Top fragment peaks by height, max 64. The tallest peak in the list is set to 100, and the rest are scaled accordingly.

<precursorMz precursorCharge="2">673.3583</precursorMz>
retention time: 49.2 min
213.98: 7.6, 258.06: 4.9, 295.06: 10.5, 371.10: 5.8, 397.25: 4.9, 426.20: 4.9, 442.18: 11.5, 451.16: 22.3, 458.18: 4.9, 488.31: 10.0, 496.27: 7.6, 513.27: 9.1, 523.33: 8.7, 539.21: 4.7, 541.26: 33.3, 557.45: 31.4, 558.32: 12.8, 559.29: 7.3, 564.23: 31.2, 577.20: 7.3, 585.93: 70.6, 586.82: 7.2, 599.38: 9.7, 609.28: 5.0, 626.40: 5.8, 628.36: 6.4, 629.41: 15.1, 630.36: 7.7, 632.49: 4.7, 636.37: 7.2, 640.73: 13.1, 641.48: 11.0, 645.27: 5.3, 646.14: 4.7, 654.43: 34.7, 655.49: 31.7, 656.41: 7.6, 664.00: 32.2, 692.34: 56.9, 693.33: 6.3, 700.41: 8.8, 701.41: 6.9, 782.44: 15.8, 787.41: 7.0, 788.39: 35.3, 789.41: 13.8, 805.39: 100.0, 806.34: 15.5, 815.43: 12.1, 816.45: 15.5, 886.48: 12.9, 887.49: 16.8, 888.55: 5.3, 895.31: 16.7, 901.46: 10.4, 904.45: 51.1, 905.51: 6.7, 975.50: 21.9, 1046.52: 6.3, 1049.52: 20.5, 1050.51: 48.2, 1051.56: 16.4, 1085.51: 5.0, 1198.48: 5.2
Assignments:
y3+: 451.16
y4+: 564.23
y5+: 692.34
y6+: 805.39
y7+: 904.45
y8+: 975.50
y8++: 488.31
y9+: 1046.52
b4+: 371.10
b5+: 442.18
b6+: 541.26
b7+: 654.43
b8+: 782.44
y6-H2O+: 787.41
y6-NH3+: 788.39
y7-H2O+: 886.48
y7-NH3+: 887.49
b6-H2O+: 523.33
b7-H2O+: 636.37
a6+: 513.27
a7+: 626.40
prec-H2O++: 664.00
y5+ iso1: 693.33
y6-NH3+ iso1: 789.41
y6+ iso1: 806.34
y7-NH3+ iso1: 888.55
y7+ iso1: 905.51
Proposed peptide: LGEAAVLQIM(+15.99)ER (confidence 0.99)
Calculated monoisotopic mass: 1344.7071 Da
Precursor error: -3.8 ppm
Cleavages seen: 7 of 11
Neutral mass: 1344.702 Da

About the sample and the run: Digestion protease: trypsin. Instrument and fragmentation method: LTQ Orbitrap Velos, CID. Low-resolution MS/MS; allow 0.5 m/z on fragment masses.